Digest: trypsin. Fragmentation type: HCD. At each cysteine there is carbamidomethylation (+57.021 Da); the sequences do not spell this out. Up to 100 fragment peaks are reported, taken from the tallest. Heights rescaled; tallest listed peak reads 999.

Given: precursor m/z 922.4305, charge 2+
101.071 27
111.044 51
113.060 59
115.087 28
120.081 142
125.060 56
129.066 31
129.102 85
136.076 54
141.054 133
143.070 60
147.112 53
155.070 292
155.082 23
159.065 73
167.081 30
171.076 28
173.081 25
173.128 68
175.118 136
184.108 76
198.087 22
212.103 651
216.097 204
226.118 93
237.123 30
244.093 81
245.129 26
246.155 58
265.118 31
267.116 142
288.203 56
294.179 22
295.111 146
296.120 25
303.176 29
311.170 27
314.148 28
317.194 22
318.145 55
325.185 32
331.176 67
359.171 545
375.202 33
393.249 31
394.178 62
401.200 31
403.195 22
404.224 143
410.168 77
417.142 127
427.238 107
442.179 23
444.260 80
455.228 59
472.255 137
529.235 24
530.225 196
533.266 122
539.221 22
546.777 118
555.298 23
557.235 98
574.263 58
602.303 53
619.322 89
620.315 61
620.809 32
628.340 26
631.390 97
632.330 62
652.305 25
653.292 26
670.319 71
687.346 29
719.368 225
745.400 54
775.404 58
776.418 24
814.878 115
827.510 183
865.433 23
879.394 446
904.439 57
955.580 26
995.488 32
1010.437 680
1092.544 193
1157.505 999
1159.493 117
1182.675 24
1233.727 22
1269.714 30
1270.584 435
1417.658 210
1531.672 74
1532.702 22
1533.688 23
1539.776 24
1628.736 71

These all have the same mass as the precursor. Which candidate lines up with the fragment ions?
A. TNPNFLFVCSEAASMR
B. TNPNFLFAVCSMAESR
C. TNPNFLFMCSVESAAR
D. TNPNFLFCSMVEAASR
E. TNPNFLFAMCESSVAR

Best fit: C
Totals of matched b and y ions: 10 for A, 10 for B, 17 for C, 13 for D and 11 for E.

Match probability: 0.99
Assignments:
- 175.118: y(1)
- 246.155: y(2)
- 317.194: y(3)
- 404.224: y(4)
- 533.266: y(5)
- 632.330: y(6)
- 719.368: y(7)
- 879.394: y(8)
- 1010.437: y(9)
- 1157.505: y(10)
- 1270.584: y(11)
- 1417.658: y(12)
- 1628.736: y(14)
- 814.878: y(14)++
- 216.097: b(2)
- 574.263: b(5)
- 687.346: b(6)
- 198.087: b(2)-H2O
- 296.120: b(3)-NH3
- 410.168: b(4)-NH3
- 557.235: b(5)-NH3
- 670.319: b(6)-NH3
- 184.108: int. NP-CO
- 212.103: int. NP
- 359.171: int. PNF
- 375.202: int. NFL
- 472.255: int. PNFL
- 619.322: int. PNFLF
- 120.081: immonium F